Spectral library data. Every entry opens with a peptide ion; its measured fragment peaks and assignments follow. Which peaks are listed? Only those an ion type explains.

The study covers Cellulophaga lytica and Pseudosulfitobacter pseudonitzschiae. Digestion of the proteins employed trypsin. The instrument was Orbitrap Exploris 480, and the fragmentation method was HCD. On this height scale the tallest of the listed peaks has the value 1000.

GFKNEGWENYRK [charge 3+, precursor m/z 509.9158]
129.102   1000 y(1)-18
709.363   920 y(5)
177.102   864 a(2)
662.326   787 y(10)^2
580.323   780 y(4)
159.092   757 immonium W
598.278   637 y(9)^2
120.081   530 immonium F
466.277   264 y(3)
633.301   242 b(6)
692.339   240 y(5)-17
952.458   217 y(7)
441.886   216 y(10)^3
653.816   211 y(10)-17^2
102.055   199 immonium E
476.735   197 y(7)^2
563.295   191 y(4)-17
691.352   191 y(5)-18
615.286   180 b(6)-18
895.441   169 y(6)
541.256   163 y(8)^2
589.768   158 y(9)-17^2
819.387   142 b(7)
490.908   139 y(11)^3
346.181   132 y(5)-18^2
1195.559   132 y(9)
589.271   123 y(9)-18^2
290.664   120 y(4)^2
504.245   118 prec-17^3
616.277   113 b(6)-17
653.323   112 y(10)-18^2
244.094   107 internal-NE
355.185   94 y(5)^2
P(correct): 0.99

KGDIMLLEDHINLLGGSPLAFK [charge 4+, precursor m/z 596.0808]
690.354   1000 b(12)^2
776.431   663 y(8)
746.896   413 b(13)^2
576.790   215 b(10)^2
575.356   203 y(5)
732.897   152 y(14)-17^2
633.331   131 b(11)^2
288.181   123 y(5)^2
658.356   81 b(6)
545.273   75 b(5)
365.221   70 y(3)
120.081   70 immonium F
294.182   64 y(2)
719.412   61 y(7)
1015.520   60 b(9)
129.102   59 y(1)-18
758.420   59 y(8)-18
110.071   53 immonium H
183.149   52 internal-PL-28
681.851   44 b(12)-17^2
211.145   43 internal-PL
478.303   43 y(4)
681.349   43 b(12)-18^2
1152.581   41 b(10)
889.521   41 y(9)
662.391   40 y(6)
147.113   39 y(1)
282.182   39 internal-PLA
322.691   39 y(6)-18^2
P(correct): 0.99

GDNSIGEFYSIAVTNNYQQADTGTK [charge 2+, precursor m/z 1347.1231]
1340.609   1000 y(12)
1510.717   771 y(14)
1439.682   478 y(13)
1239.556   325 y(11)
592.298   314 y(6)
720.351   304 y(7)
1710.844   293 y(16)
406.230   272 y(4)
356.121   265 b(4)-18
521.259   245 y(5)
1125.515   229 y(10)
848.418   220 y(8)
803.322   205 b(8)-17
1011.471   203 y(9)
374.129   201 b(4)
966.391   171 b(9)-17
1874.897   170 y(17) iso1
469.202   168 b(5)-18
820.347   145 b(8)
656.261   140 b(7)-17
655.270   125 b(7)-18
1623.799   121 y(15)
1873.907   121 y(17)
305.183   119 y(3)
983.416   113 b(9)
673.279   110 b(7)
831.387   105 y(8)-17
334.139   98 internal-GEF
1166.524   88 b(11)-18 iso1
487.220   87 b(5)
459.221   83 a(5)
1070.450   81 b(10)
1323.594   81 y(12)-17
802.336   80 b(8)-18
1165.521   80 b(11)-18
P(correct): 0.99